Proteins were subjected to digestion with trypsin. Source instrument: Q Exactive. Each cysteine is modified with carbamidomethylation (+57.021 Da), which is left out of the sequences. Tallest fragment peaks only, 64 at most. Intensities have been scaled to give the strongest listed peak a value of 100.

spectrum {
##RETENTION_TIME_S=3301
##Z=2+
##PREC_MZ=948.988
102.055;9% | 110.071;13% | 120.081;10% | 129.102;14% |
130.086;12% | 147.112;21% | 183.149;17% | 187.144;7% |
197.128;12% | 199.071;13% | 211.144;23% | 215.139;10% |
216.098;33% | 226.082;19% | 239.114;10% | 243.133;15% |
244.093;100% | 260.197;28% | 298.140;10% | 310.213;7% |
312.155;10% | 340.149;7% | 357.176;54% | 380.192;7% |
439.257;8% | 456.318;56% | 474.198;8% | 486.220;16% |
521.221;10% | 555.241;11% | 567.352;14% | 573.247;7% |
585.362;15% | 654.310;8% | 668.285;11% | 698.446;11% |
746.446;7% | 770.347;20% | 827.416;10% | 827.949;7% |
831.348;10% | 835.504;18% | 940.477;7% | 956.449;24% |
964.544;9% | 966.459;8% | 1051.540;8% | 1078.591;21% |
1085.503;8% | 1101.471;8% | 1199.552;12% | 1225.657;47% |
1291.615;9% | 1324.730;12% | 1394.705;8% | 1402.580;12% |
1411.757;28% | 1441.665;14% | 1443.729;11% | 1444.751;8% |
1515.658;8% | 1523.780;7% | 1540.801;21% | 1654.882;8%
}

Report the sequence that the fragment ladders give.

The precursor appears at m/z 948.988 with charge 2+; its neutral mass is 1895.961 Da.

y series | from C-terminus | start H2O + H+ (19.018):
y1 147.112: +128.094 = K
y2 260.197: +113.085 = L/I
y4 456.318: +196.121 = possibly P + V
y5 585.362: +129.044 = E
y6 698.446: +113.084 = L/I
y7 835.504: +137.058 = H
y8 964.544: +129.040 = a gap consistent with E
y9 1078.591: +114.047 = N
y10 1225.657: +147.066 = F
y11 1324.730: +99.073 = V
y12 1411.757: +87.027 = S
y13 1540.801: +129.044 = E
How far from the last y ion to MH+? 356.17 = an unread stretch

b ions in order from the N-terminus, measured from a proton (1.007):
b2 244.093: +243.086 = possibly D + Q, or E + N, or G + W
b3 357.176: +113.083 = L/I
b4 486.220: +129.044 = E
b5 573.247: +87.027 = S
b 1441.665: +868.418 = an unread stretch

Reading, N- to C-terminus: [243.086]LESVFN[129.040]HLE[196.121]LK (unresolved stretches are given as masses). L = Leu or Ile.

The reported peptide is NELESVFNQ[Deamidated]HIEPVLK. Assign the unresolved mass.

Gap 243.086 -> NE (243.086)
Gap 129.040 -> Q[Deamidated] (129.043)
Gap 196.121 -> PV (196.121)
Calculated mass 1895.963 Da; observed 1895.961 Da.

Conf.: probable, 85%
Other candidates: NELESVFN[Deamidated]QHIEPVLK (outside chance, 15%)
Peaks accounted for (first sequence): 147.112 (y1+), 260.197 (y2+), 456.318 (y4+), 585.362 (y5+), 698.446 (y6+), 835.504 (y7+), 964.544 (y8+), 1078.591 (y9+), 1225.657 (y10+), 1324.730 (y11+), 1411.757 (y12+), 1540.801 (y13+), 244.093 (b2+), 357.176 (b3+), 486.220 (b4+), 573.247 (b5+), 1441.665 (b12+), 129.102 (y1-H2O+), 130.086 (y1-NH3+), 567.352 (y5-H2O+), 1523.780 (y13-NH3+), 226.082 (b2-H2O+), 340.149 (b3-NH3+), 555.241 (b5-H2O+), 654.310 (b6-H2O+), 216.098 (a2+), 940.477 (precursor-NH3++), 197.128 (int PV), 215.139 (int EL-CO), 243.133 (int EL), 310.213 (int PVL), 380.192 (int Q[Deamidated]HI), 439.257 (int IEPV), 102.055 (Imm-E), 110.071 (Imm-H), 120.081 (Imm-F)